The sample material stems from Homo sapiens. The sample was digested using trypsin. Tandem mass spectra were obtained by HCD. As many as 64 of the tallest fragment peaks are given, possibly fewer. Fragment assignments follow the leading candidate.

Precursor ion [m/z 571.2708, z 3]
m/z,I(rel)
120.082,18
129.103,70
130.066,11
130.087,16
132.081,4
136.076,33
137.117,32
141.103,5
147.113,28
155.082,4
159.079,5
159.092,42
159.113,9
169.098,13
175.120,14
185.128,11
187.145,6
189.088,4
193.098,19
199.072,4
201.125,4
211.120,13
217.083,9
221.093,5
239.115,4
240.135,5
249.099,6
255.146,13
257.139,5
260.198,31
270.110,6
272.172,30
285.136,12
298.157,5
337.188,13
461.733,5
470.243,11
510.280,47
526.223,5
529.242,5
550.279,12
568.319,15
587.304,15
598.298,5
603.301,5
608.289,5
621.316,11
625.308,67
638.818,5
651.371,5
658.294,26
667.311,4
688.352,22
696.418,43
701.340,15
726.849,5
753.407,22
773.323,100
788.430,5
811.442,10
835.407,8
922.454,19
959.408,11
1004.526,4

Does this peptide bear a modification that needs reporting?
Negative.

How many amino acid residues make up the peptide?
13 amino acid residues.

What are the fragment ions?
y1 175.12, y2 272.17, y4 510.28, y5 625.31, y6 753.41, y7^2 470.24, b5 658.29, b6 773.32, b7 959.41, y2-NH3 255.15, y5-NH3 608.29, y7-NH3 922.45, y7-NH3^2 461.73, b2-NH3 211.12, int(DT-CO) 189.09, int(DT-H2O) 199.07, int(DT) 217.08, int(TH) 239.12, imm. W 159.09

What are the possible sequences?
AREWDDWKDTHPR (high, 99%)

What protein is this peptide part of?
Immunoglobulin-binding protein 1 family member C (IGBP1C, A0A1W2PR95), residues 319 to 331 (other genes whose proteins hold it: 1).